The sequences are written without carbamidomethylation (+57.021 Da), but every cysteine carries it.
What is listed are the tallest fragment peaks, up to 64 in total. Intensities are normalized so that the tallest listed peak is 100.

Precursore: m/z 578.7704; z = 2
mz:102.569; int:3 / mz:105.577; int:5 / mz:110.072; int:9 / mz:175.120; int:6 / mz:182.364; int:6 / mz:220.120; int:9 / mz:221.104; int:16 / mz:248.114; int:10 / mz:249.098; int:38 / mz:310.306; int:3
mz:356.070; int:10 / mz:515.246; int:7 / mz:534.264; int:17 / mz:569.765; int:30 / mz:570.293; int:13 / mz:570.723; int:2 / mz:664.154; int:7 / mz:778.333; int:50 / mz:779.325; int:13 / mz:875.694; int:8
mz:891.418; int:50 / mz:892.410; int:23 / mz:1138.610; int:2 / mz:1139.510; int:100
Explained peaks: y1+ 175.12; y6+ 534.26; y8+ 778.33; y9+ 891.42; b2-H2O+ 248.11; b2-NH3+ 249.10; p-H2O++ 569.77; immonium H 110.07
Matches:
1. QHIEDSGAGSR | probable, 90%
Elemental formula: C45H73N17O19 | Monoisotopic mass: 1155.5269 Da | Error: -0.5 ppm | Share of listed intensity explained: 48% | Bond coverage: 4 of 10 | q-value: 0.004 | Protein match: Dynein-1, subspecies f (Dhc98D, Q9VAV5) | Residues: 719-729 | Measured neutral mass: 1155.526 Da | Stretches of unproven order: Q1-H2, E4-D5, S6-S10

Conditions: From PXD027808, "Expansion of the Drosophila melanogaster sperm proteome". Sample organism: Drosophila melanogaster. Sample conditions: strain: w1118; material: sperm from seminal vesicles; time: 7 days old; medium: cornmeal medium. Proteins were cut into peptides with trypsin. The mass spectrometer used for acquisition was Q Exactive.